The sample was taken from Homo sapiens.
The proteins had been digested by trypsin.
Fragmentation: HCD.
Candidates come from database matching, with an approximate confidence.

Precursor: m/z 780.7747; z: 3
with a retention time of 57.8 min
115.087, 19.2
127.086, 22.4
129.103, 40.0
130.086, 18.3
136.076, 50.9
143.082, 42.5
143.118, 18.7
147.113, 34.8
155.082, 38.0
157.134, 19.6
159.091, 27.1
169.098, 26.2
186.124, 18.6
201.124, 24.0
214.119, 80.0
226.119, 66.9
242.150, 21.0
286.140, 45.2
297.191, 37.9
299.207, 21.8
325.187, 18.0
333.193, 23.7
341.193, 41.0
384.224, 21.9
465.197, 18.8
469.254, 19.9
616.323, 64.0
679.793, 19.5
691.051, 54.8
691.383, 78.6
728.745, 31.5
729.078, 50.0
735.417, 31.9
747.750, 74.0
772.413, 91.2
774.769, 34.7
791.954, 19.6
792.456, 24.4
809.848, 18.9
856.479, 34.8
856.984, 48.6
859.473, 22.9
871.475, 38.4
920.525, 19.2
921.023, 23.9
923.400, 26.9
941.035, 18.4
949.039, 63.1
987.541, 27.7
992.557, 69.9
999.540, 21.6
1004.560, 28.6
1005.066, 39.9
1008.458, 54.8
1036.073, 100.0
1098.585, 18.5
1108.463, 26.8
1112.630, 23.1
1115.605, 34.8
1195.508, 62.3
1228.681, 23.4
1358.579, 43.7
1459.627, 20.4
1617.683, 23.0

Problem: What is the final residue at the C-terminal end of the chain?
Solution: Lysine (K).

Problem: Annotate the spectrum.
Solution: 147.113 = y1 | 333.193 = y2 | 859.473 = y6 | 987.541 = y7 | 1115.605 = y8 | 1228.681 = y9 | 735.417 = y12^2 | 791.954 = y13^2 | 856.479 = y14^2 | 920.525 = y15^2 | 949.039 = y16^2 | 992.557 = y17^2 | 1036.073 = y18^2 | 691.051 = y18^3 | 728.745 = y19^3 | 747.750 = y20^3 | 871.475 = b9 | 999.540 = b11 | 1112.630 = b12 | 1004.560 = b19^2 | 130.086 = y1-17 | 1098.585 = y8-17 | 129.103 = a2 | 774.769 = prec-18^3 | 242.150 = int. IGA | 159.091 = immonium W | 691.383 = y18^3 M+1 | 729.078 = y19^3 M+1 | 792.456 = y13^2 M+1 | 856.984 = y14^2 M+1 | 921.023 = y15^2 M+1 | 1005.066 = b19^2 M+1

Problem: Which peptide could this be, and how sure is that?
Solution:
1) VGISSGKEIGALLQQLREQWK (99%)